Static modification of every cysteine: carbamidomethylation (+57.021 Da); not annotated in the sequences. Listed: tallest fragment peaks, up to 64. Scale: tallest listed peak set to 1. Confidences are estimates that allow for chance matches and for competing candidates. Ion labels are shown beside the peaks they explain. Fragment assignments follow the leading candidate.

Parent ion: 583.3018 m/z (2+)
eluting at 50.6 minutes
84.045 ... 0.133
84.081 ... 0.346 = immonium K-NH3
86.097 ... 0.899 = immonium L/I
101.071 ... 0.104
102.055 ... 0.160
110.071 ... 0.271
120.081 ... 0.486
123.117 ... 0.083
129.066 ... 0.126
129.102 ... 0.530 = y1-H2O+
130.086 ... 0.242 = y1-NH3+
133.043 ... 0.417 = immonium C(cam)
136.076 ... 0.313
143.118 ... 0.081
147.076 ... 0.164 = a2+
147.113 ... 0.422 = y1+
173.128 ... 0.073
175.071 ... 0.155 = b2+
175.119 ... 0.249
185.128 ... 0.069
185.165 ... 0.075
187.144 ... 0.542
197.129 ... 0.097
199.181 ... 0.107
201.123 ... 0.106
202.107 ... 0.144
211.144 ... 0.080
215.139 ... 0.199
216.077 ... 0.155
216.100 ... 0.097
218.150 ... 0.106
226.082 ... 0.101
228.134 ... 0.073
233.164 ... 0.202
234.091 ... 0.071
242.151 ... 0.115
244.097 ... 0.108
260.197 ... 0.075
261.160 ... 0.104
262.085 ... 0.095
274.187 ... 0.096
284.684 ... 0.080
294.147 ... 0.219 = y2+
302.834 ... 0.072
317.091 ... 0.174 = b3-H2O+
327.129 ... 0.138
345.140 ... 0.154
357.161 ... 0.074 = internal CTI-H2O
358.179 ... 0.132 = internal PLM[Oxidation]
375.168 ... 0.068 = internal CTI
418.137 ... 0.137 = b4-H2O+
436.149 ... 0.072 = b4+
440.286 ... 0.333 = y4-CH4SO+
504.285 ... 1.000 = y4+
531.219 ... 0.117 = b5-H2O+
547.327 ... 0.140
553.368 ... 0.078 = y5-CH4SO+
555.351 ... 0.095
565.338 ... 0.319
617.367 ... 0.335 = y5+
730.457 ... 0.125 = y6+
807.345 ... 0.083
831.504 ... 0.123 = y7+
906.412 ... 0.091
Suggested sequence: SSCTIIPLM[Oxidation]K (confident, 99%)
Elemental formula: C49H88N12O16S2
Theoretical neutral mass: 1164.5883 Da
Error: +0.7 ppm
Intensity explained: 50%
Cleavages seen: 7 of 9
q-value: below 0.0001
From protein: Fatty acid synthase (Fasn, P19096)
Protein positions: 777-786
Order not fixed by the main ion series: P7-L8

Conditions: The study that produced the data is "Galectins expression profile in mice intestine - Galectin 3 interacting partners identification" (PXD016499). Source organism: Mus musculus. Sample details: strain: C57BL/6; material: jejunum enterocytes. The peptides result from digestion with trypsin. Ions fragmented via HCD.